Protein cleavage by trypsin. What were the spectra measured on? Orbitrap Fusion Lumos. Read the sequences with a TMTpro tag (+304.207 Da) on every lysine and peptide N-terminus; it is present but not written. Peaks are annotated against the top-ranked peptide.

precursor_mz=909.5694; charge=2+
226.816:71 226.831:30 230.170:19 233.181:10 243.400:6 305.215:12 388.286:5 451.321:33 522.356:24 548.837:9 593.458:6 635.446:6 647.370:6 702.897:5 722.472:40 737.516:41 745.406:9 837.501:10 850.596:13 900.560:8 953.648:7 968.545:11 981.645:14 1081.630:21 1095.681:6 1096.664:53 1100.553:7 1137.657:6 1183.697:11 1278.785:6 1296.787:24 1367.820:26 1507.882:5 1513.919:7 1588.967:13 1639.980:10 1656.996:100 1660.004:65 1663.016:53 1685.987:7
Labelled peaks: 451.321 [y1 +K] | 522.356 [y2 +A] | 635.446 [y3 +I] | 722.472 [y4 +S] | 837.501 [y5 +D] | 968.545 [y6 +M] | 1081.630 [y7 +L] | 737.516 [b1 +K] | 850.596 [b2 +L] | 981.645 [b3 +M] | 1096.664 [b4 +D] | 548.837 [b4(2+)] | 1183.697 [b5 +S] | 1296.787 [b6 +I] | 1367.820 [b7 +A] | 1278.785 [b6-H2O] | 953.648 [a3] | 900.560 [p-H2O(2+)] | 305.215 [cleaved tag]
Best hit: KLMDSIAK
Probability correct: 0.99
Lower-ranked matches: none
Modifications: only the fixed ones | Elemental formula: C63[13C]21H147N13[15N]6O21S | Theoretical neutral mass: 1817.1266 Da | Precursor mass error: -1.3 ppm | Explained intensity: 45% | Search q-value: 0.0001 | Precursor neutral mass: 1817.124 Da | Stretches of unproven order: none